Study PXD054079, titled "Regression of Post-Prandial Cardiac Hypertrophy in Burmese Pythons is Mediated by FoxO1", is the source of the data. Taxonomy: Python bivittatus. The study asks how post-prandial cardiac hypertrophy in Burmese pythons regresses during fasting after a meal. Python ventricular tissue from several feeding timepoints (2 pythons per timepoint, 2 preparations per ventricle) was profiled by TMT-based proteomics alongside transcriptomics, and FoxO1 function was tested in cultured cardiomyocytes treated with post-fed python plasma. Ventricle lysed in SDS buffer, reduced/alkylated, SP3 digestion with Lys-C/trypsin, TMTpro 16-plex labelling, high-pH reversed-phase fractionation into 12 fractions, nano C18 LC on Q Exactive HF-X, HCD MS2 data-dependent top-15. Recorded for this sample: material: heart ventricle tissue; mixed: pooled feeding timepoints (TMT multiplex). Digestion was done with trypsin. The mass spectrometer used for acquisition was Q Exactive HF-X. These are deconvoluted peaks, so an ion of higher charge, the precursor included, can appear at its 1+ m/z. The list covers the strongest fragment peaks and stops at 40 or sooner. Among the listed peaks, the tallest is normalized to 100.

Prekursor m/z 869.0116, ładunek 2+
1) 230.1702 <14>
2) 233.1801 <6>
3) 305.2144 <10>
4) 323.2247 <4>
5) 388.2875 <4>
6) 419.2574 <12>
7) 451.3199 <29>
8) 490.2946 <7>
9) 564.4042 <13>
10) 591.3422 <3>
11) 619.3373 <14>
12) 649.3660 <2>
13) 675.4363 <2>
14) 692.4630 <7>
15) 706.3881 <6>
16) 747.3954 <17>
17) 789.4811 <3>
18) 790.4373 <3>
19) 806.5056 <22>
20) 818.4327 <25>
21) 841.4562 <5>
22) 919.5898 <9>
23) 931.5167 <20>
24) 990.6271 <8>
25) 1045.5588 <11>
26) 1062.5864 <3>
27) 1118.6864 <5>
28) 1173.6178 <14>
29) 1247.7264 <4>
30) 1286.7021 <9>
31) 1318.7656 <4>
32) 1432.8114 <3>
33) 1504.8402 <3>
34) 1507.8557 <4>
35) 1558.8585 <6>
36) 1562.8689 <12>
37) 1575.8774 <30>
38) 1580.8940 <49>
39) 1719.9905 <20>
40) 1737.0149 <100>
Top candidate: (tmtpro)-NAEQAINQLK(tmtpro)
Confidence in the match: confident
PTMs: a TMTpro tag on the N-terminus and a TMTpro tag on K10; Chemical formula: C63[13C]14H131N17[15N]4O23; Error: +0.5 ppm; Bond coverage: 9 of 9; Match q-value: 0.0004; Protein: Kinectin isoform X1 (KTN1, A0A9F2NVD8); Position in protein: 478-487; Protein's organism: Python bivittatus; Measured neutral mass: 1736.009 Da; Residues the ladder does not order: none
Fragment matches:
  305.2144 intact tag
  419.2574 b1
  451.3199 y1
  490.2946 b2
  564.4042 y2
  591.3422 a3
  619.3373 b3
  675.4363 y3-NH3
  692.4630 y3
  747.3954 b4
  789.4811 y4-NH3
  790.4373 a5
  806.5056 y4
  818.4327 b5
  919.5898 y5
  931.5167 b6
  990.6271 y6
  1045.5588 b7
  1118.6864 y7
  1173.6178 b8
  1247.7264 y8
  1286.7021 b9
  1318.7656 y9
  1737.0149 precursor